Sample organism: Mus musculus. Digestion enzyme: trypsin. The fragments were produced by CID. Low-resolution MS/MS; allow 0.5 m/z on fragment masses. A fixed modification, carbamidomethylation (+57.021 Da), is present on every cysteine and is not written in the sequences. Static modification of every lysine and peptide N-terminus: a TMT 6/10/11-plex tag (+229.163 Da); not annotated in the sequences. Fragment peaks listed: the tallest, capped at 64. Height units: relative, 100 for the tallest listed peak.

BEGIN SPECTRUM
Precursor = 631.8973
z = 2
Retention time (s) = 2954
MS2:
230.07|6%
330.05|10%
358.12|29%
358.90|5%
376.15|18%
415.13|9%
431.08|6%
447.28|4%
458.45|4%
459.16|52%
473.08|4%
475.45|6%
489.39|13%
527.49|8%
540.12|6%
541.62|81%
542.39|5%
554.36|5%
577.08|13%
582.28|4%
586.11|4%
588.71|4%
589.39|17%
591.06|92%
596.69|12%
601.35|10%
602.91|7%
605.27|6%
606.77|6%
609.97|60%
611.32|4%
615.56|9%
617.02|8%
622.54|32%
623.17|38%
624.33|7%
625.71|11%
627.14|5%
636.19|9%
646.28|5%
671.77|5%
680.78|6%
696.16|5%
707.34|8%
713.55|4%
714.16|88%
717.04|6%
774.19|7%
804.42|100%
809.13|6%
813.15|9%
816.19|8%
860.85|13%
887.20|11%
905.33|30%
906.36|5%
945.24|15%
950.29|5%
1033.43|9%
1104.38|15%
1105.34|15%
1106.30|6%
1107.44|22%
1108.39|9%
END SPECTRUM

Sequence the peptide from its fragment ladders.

Given a precursor m/z of 631.8973 and a charge of 2+, the neutral mass equals 1261.780 Da.

y ladder, starting at 19.018 for water plus a proton, read from the C-terminus:
y1 376.15: +357.13 = K(+229.16)
y2 489.39: +113.24 = L/I
y3 636.19: +146.80 = F
y4 707.34: +71.15 = A
y5 804.42: +97.08 = P
y6 905.33: +100.91 = T
From the last y ion up to MH+: 357.46 = Q with the terminal +229.16

Reading the b ions from the N-terminus, with a proton (1.007) as the start:
b1 358.12: +357.11 = Q with the terminal +229.16
b2 459.16: +101.04 = T
b4 627.14: +167.98 = a gap (could be A + P, in either order)
b5 774.19: +147.05 = F
The gap from the last b ion to the whole peptide (MH+, less water) is 470.59, which corresponds to a gap (could be K(+229.16) + L/I, in either order)

Match = QTPAFLK, mass (calc.) = 1261.780 Da. These steps cannot tell L from I.

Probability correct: 0.98
Matched peaks: y1 = 376.15 | y2 = 489.39 | y3 = 636.19 | y4 = 707.34 | y5 = 804.42 | y6 = 905.33 | b1 = 358.12 | b2 = 459.16 | b4 = 627.14 | b5 = 774.19 | a1 = 330.05 | precursor-H2O++ = 623.17 | y6 isotope = 906.36